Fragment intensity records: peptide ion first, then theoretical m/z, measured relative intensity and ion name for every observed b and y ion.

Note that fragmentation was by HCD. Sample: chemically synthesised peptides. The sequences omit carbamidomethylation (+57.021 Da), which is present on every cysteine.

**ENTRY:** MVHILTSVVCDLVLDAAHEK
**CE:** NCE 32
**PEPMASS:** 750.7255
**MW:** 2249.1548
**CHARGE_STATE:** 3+
mz        I         annotation
147.113   50        y1
276.155   60        y2
368.175   330       b3
392.203   30        y7^2
413.214   200       y3
441.249   60        b8^2
441.738   80        y8^2
481.259   200       b4
484.251   100       y4
490.784   80        b9^2
498.280   40        y9^2
555.289   260       y5
570.799   20        b10^2
594.343   160       b5
628.312   240       b11^2
635.808   100       y11^2
670.315   470       y6
684.854   50        b12^2
685.343   80        y12^2
695.391   160       b6
782.423   110       b7
783.400   999       y7
828.917   20        y15^2
881.491   190       b8
882.468   659       y8
885.459   70        y16^2
980.560   270       b9
995.552   140       y9
1010.530  30        y18^2
1110.579  210       y10
1140.590  30        b10
1255.617  290       b11
1270.610  210       y11
1368.701  60        b12
1369.678  100       y12
$$$$

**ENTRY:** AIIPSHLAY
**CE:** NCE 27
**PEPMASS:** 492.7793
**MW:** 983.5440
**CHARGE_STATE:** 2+
mz        I         annotation
182.081   80        y1
185.128   669       b2
253.118   20        y2
298.213   120       b3
310.182   30        b6^2
344.177   120       y6^2
400.719   220       y7^2
503.261   60        y4
590.293   40        y5
619.356   100       b6
687.346   999       y6
732.440   10        b7
800.430   420       y7
803.477   30        b8
$$$$

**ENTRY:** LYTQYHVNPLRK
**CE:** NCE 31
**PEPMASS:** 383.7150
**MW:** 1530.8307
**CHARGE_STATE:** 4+
mz        I         annotation
147.113   60        y1
257.179   180       y4^2
277.155   70        b2
288.512   20        y7^3
303.214   140       y2
314.200   40        y5^2
363.735   20        y6^2
378.202   20        b3
416.298   100       y3
419.235   40        y10^3
432.264   699       y7^2
513.351   999       y4
513.796   659       y8^2
577.825   230       y9^2
627.394   989       y5
628.349   729       y10^2
726.462   849       y6
863.521   340       y7
1026.584  160       y8
$$$$

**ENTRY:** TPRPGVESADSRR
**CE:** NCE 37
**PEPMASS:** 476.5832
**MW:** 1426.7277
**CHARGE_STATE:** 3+
mz        I         annotation
175.119   220       y1
209.630   999       y3^2
255.145   20        b5^2
267.143   50        y4^2
302.662   30        y5^2
346.178   240       y6^2
355.209   40        b3
369.201   30        b7^2
410.699   30        y7^2
418.252   40        y3
488.744   40        y9^2
509.283   90        b5
533.279   30        y4
537.270   430       y10^2
604.316   20        y5
608.352   90        b6
691.348   30        y6
737.394   70        b7
820.391   20        y7
824.426   30        b8
1010.490  130       b10
$$$$

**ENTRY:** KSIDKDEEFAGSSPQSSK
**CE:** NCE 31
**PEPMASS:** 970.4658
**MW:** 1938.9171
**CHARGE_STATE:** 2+
mz        I         annotation
147.113   140       y1
234.145   220       y2
321.177   519       y3
329.218   160       b3
444.245   410       b4
546.288   999       y5
572.340   360       b5
633.320   250       y6
687.367   200       b6
777.374   440       y8
848.411   460       y9
897.413   180       b17^2
906.418   450       y17^2
945.452   220       b8
995.479   410       y10
1092.521  140       b9
1124.522  240       y11
1163.558  270       b10
1253.564  280       y12
1368.591  360       y13
1394.643  330       b13
1496.686  280       y14
1611.713  300       y15
$$$$

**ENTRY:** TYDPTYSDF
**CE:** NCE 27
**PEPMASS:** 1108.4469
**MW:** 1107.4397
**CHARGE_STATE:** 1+
mz        I         annotation
166.086   20        y1
265.118   90        b2
281.113   80        y2
368.145   40        y3
380.145   290       b3
477.198   120       b4
531.209   150       y4
578.246   170       b5
632.256   40        y5
729.309   999       y6
741.309   380       b6
828.341   160       b7
844.336   190       y7
943.368   60        b8
$$$$

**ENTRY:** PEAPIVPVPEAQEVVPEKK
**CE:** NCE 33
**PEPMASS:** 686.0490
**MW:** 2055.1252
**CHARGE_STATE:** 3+
mz        I         annotation
147.113   70        y1
227.103   649       b2
275.208   150       y2
298.140   659       b3
395.193   60        b4
404.250   10        y3
501.303   619       y4
508.277   280       b5
578.814   10        y10^2
600.372   170       y5
607.345   999       b6
627.340   500       y11^2
676.875   10        y12^2
699.440   120       y6
704.398   80        b7
725.401   90        y13^2
774.935   50        y14^2
803.466   180       b8
828.483   140       y7
880.004   40        y16^2
956.541   90        y8
1027.578  180       y9
1100.599  10        b11
1156.621  70        y10
1253.674  450       y11
1449.795  150       y13
$$$$

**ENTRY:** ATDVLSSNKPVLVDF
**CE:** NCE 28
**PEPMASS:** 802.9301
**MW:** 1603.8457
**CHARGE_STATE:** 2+
mz        I         annotation
166.086   330       y1
173.092   110       b2
281.113   999       y2
288.119   759       b3
380.182   180       y3
387.187   879       b4
458.740   20        b9^2
493.266   70        y4
500.271   430       b5
507.267   90        b10^2
556.801   160       b11^2
587.304   150       b6
592.334   20        y5
613.343   310       b12^2
662.877   70        b13^2
674.336   50        b7
689.387   190       y6
720.391   60        b14^2
788.378   50        b8
817.482   70        y7
916.473   90        b9
931.525   90        y8
1013.526  20        b10
1018.557  190       y9
1105.589  589       y10
1112.595  410       b11
1218.673  320       y11
1225.679  549       b12
1317.741  40        y12
1324.747  250       b13
1432.768  20        y13
1439.774  40        b14
$$$$

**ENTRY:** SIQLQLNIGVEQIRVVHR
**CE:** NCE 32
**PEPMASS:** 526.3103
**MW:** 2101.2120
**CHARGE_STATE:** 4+
mz        I         annotation
175.119   90        y1
201.123   100       b2
329.182   110       b3
442.266   70        b4
454.283   40        y7^2
518.804   220       y8^2
568.338   160       y9^2
570.325   50        b5
596.849   999       y10^2
653.391   250       y11^2
683.409   40        b6
710.413   190       y12^2
766.955   100       y13^2
797.452   30        b7
830.984   50        y14^2
$$$$

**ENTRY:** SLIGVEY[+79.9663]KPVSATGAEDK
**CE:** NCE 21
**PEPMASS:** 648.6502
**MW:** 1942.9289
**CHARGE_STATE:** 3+
mz        I         annotation
201.123   220       b2
314.207   130       b3
371.229   50        b4
470.297   50        b5
519.241   10        y5
534.262   20        b9^2
583.797   30        b10^2
599.340   10        b6
620.289   30        y6
673.305   90        y12^2
691.326   20        y7
737.827   300       y13^2
778.358   80        y8
787.361   160       y14^2
815.872   999       y15^2
872.414   400       y16^2
974.479   10        y10
$$$$

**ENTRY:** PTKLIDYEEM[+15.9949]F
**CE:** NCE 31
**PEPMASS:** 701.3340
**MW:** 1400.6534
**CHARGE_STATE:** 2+
mz        I         annotation
166.086   290       y1
199.108   210       b2
313.122   999       y2
327.203   549       b3
416.234   20        b7^2
440.287   589       b4
442.164   170       y3
480.755   110       b8^2
545.277   460       b9^2
553.371   470       b5
571.207   40        y4
618.794   260       b10^2
668.398   340       b6
734.270   80        y5
831.461   240       b7
849.297   50        y6
960.504   300       b8
1089.546  430       b9
1203.560  60        y9
1236.582  60        b10
1304.608  60        y10
$$$$

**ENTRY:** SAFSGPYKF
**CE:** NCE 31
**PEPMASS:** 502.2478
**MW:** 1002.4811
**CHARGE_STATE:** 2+
mz        I         annotation
159.076   569       b2
166.086   300       y1
294.181   509       y2
306.145   180       b3
393.177   70        b4
457.245   70        y3
554.297   200       y4
611.319   639       y5
698.351   999       y6
845.419   769       y7
916.456   70        y8
$$$$